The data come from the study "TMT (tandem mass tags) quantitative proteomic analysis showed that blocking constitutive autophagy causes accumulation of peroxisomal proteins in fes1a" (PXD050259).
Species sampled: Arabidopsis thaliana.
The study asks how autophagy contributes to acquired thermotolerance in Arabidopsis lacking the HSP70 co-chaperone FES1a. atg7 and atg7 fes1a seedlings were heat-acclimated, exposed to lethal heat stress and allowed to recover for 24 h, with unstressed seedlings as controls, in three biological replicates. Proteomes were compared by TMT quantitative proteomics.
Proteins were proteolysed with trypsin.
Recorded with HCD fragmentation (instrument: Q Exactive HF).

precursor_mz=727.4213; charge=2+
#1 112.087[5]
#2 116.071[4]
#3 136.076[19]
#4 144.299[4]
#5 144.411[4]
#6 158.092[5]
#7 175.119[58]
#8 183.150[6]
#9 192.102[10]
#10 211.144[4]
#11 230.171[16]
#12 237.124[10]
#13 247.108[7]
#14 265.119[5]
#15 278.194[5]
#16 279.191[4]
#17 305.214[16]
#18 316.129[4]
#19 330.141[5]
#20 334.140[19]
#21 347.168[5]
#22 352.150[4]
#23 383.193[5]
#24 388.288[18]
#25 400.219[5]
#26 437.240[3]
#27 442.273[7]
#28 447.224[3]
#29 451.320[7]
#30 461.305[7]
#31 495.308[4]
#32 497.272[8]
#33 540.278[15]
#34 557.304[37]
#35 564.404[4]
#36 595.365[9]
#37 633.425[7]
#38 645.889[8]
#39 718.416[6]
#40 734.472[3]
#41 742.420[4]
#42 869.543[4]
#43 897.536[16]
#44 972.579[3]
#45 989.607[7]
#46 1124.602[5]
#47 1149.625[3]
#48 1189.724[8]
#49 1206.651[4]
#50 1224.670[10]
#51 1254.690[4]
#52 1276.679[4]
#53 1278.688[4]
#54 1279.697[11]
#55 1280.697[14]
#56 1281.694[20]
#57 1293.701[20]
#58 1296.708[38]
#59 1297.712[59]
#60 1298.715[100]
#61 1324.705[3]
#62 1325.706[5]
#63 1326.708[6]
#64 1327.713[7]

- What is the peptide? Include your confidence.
  YTSIK(+304.21)PLGDR
Confidence in the match: 0.99
Other possibilities: none

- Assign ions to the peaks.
  y1+: 175.119
y5+: 557.304
b3-H2O+: 334.140
imm. Y: 136.076
b5+: 897.536
cleaved tag: 305.214
y5-NH3+: 540.278
a2+: 237.124
y8++: 595.365
y9++: 645.889
y8+: 1189.724
b2-H2O+: 247.108
y6+: 989.607
internal-SIK(+304.21): 633.425
precursor-H2O++: 718.416
imm. R-NH3: 112.087
y1-NH3+: 158.092
y3+: 347.168
internal-PLGD: 383.193
b2+: 265.119
y3-NH3+: 330.141
a5+: 869.543
b3+: 352.150
y6++: 495.308
internal-TSIK(+304.21): 734.472
b4-H2O+: 447.224
y6-NH3+: 972.579

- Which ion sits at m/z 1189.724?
  The ion observed at m/z 1189.724 is y8+. It represents the last 8 residues (SIKPLGDR), charge 1+.

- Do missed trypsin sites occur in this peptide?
  No site was missed.

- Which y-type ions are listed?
  y1, y3, y5, y6, y8 and y9.

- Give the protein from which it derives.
  20 kDa chaperonin, chloroplastic (CPN20, O65282), residues 59 to 68.